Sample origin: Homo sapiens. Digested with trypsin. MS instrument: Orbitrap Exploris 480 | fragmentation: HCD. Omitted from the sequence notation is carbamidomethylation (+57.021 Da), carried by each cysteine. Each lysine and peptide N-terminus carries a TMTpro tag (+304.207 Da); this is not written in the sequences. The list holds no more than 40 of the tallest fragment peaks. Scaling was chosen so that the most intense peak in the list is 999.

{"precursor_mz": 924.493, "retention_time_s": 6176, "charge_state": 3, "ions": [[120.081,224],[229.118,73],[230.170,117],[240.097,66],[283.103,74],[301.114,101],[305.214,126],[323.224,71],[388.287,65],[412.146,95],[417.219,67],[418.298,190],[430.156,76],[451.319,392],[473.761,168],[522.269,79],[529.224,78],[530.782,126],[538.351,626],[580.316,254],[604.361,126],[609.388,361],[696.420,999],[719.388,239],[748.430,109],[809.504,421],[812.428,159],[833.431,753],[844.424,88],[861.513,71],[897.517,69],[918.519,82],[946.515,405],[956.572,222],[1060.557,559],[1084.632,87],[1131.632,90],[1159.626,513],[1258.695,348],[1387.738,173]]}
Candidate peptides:
1) LGEDNINVVEGNEQFISASK | 0.99
PTMs: only the fixed ones
Chemical formula: C108[13C]14H197N27[15N]4O41
Calculated mass: 2770.4634 Da
Intensity explained: 81%
Bond coverage: 16 of 19
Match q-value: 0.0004
Source protein: Serine protease 1 (PRSS1, P00760)
Observed mass: 2770.457 Da
Stretches of unproven order: G2-E3, G11-E13
Fragment assignments:
120.081	imm(F)
229.118	internal VE
283.103	internal EGN-H2O
301.114	internal EGN
305.214	intact tag
418.298	b1
430.156	internal EGNE
451.319	y1
538.351	y2
604.361	b3
609.388	y3
696.420	y4
719.388	b4
809.504	y5
833.431	b5
918.519	a6
946.515	b6
956.572	y6
1060.557	b7
1084.632	y7
1131.632	a8
1159.626	b8
1258.695	b9
1387.738	b10